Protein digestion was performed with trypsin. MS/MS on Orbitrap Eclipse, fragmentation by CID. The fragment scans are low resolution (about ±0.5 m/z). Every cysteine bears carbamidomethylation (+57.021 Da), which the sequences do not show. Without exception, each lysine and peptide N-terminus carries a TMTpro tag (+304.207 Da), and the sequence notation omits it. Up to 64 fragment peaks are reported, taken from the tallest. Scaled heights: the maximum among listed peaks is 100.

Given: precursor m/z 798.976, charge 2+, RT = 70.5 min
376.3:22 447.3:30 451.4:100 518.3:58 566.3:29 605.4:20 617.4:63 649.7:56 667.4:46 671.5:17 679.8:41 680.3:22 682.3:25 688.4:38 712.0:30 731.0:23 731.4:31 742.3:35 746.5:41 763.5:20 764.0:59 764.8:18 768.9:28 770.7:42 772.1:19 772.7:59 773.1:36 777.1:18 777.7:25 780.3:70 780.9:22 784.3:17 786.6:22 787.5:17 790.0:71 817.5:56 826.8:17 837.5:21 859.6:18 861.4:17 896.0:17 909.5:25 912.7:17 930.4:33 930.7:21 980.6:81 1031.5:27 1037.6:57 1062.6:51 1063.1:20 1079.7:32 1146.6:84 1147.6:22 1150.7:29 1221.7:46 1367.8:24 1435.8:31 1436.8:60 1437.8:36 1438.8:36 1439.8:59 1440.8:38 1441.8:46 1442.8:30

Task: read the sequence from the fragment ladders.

Precursor: m/z 798.976; charge: 2+; neutral mass: 1595.937 Da.

y series, reading in from the C-terminus, initial value water plus a proton (19.018):
y1 451.4: +432.4 = K(+304.21)
y2 566.3: +114.9 = D
y3 667.4: +101.1 = T
y5 909.5: +242.1 = maybe E + L/I, or N + Q; order not shown
y6 980.6: +71.1 = A
y7 1079.7: +99.1 = V
y8 1150.7: +71.0 = A
y9 1221.7: +71.0 = A
From the last y ion to the intact peptide (MH+): 375.2 = A with the terminal +304.21

For the b series, read from the N-terminus and start from a proton (1.007):
b1 376.3: +375.3 = A with the terminal +304.21
b2 447.3: +71.0 = A
b3 518.3: +71.0 = A
b4 617.4: +99.1 = V
b5 688.4: +71.0 = A
b6 817.5: +129.1 = E
b7 930.7: +113.2 = L/I
b8 1031.5: +100.8 = T
b9 1146.6: +115.1 = D
MH+ - H2O - last b ion: 432.3 = K(+304.21)

The spectrum is assigned to AAAVAELTDK, calculated mass 1595.938 Da. The mass differences alone cannot distinguish L from I.

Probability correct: 99%
Fragment annotation: 376.3 is b1, 447.3 is b2, 451.4 is y1, 518.3 is b3, 566.3 is y2, 617.4 is b4, 667.4 is y3, 688.4 is b5, 763.5 is y4-NH3, 790.0 is parent-H2O 2+, 817.5 is b6, 909.5 is y5, 930.7 is b7, 980.6 is y6, 1031.5 is b8, 1079.7 is y7, 1146.6 is b9, 1147.6 is b9 13C, 1150.7 is y8, 1221.7 is y9